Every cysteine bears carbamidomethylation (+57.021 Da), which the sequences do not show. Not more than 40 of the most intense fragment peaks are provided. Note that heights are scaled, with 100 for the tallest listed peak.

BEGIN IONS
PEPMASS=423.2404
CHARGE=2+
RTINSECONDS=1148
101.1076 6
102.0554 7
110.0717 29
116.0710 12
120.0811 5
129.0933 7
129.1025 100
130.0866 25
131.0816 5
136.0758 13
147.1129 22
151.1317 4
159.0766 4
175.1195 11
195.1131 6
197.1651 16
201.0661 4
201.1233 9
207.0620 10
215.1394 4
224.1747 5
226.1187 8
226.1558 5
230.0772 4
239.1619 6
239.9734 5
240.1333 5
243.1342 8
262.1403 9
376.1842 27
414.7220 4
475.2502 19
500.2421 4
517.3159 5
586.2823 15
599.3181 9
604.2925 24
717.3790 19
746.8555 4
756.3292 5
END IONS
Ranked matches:
* KIEVGGDK 99%
Mods: none | Chemical formula: C36H64N10O13 | Monoisotopic mass: 844.4654 Da | Mass error: +1.0 ppm | Intensity explained: 58% | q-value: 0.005 | Order not shown by the fragments: none
Interpreted peaks:
- 101.1076: a1
- 102.0554: immonium E
- 129.1025: y1-H2O
- 130.0866: y1-NH3
- 147.1129: y1
- 224.1747: b2-H2O
- 230.0772: GGD internal
- 262.1403: y2
- 376.1842: y4
- 414.7220: parent-NH3^2
- 475.2502: y5
- 586.2823: y6-H2O
- 604.2925: y6
- 717.3790: y7

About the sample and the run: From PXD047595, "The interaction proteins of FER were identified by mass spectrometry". Sampled organism(s): Arabidopsis thaliana. Bead-bound IP proteins denatured in GdmCl, filter-aided (10 kDa) trypsin digestion, C18 StageTip desalting; nano-LC C18 90 min gradient on Q Exactive Plus, top-20 DDA HCD. Sample conditions: genotype: FER-GFP transgenic; treatment: FER-GFP pull-down. enzyme=trypsin. Run on Q Exactive Plus, fragmented with HCD.